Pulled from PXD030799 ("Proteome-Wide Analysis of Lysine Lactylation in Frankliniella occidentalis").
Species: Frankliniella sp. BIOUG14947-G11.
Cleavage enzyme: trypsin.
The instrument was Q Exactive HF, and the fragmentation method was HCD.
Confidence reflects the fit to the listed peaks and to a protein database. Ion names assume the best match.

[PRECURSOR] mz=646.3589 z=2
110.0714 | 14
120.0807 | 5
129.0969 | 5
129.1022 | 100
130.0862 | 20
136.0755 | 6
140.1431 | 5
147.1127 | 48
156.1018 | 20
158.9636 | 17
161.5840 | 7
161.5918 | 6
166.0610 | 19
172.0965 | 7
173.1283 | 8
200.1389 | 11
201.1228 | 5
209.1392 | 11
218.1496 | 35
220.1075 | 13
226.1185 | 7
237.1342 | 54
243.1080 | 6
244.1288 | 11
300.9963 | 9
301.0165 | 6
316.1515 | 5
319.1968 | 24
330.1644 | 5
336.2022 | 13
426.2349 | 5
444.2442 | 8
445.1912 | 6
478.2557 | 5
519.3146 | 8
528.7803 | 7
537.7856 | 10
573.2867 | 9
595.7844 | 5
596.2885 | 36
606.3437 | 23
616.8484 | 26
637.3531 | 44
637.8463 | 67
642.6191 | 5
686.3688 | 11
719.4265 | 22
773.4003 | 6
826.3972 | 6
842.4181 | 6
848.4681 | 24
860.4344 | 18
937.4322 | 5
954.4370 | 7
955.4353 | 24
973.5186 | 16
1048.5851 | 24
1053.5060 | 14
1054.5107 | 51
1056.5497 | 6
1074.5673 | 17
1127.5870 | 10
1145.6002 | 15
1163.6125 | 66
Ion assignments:
147.1127	y1 +K
218.1496	y2 +A
319.1968	y3 +T
519.3146	y5 +SL
606.3437	y6 +S
719.4265	y7 +I
848.4681	y8 +E
1048.5851	y9 +K[Lactyl]
1163.6125	y10 +D
244.1288	b2 +KD
444.2442	b3 +K[Lactyl]
573.2867	b4 +E
686.3688	b5 +I
773.4003	b6 +S
860.4344	b7 +S
973.5186	b8 +L
1074.5673	b9 +T
537.7856	b9^2
1145.6002	b10 +A
129.1022	y1-18
130.0862	y1-17
200.1389	y2-18
201.1228	y2-17
226.1185	b2-18
426.2349	b3-18
842.4181	b7-18
478.2557	b8-18^2
1056.5497	b9-18
528.7803	b9-18^2
1127.5870	b10-18
637.3531	parent-18^2
637.8463	parent-17^2
316.1515	int(DK[Lactyl])
330.1644	int(K[Lactyl]E)
445.1912	int(DK[Lactyl]E)
Candidate: KDK[Lactyl]EISSLTAK
P(correct): 90%
Runners-up: -
Modifications: lactylation on K3
Molecular formula: C55H98N14O21
Precursor error: +0.1 ppm
Cleavages seen: 10 of 10
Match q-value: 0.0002
Measured neutral mass: 1290.703 Da